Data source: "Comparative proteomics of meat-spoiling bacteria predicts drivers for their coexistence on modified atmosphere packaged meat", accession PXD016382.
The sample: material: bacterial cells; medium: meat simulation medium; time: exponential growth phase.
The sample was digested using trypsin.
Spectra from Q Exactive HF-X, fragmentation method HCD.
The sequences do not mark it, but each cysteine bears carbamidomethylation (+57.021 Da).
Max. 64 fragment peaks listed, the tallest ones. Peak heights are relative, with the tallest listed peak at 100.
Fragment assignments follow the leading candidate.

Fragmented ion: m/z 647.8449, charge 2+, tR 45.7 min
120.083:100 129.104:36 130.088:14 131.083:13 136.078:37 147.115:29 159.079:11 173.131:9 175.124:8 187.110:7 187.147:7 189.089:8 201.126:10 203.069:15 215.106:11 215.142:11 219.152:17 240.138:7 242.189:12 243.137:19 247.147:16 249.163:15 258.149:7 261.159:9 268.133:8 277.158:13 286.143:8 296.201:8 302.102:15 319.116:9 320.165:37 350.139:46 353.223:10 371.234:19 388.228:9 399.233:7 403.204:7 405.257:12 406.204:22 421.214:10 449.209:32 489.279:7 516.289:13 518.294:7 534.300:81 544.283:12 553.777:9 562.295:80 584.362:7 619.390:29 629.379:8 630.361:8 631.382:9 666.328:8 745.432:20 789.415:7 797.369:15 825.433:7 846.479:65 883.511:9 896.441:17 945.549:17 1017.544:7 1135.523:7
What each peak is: 120.083 F immonium, 129.104 y1-H2O, 130.088 y1-NH3, 147.115 y1, 203.069 b2, 240.138 SAV-H2O internal, 258.149 SAV internal, 350.139 b3, 421.214 a4, 449.209 b4, 631.382 y6, 745.432 y7, 846.479 y8, 945.549 y9
What it could be:
* SDFVTNLNSAVK (prob. 99%)
Chemical formula: C56H91N15O20 | Matched intensity: 35% | Backbone bonds with an ion: 6 of 11 | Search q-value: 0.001 | Precursor neutral mass: 1293.675 Da | Order taken from the database: S1-D2, L7-V11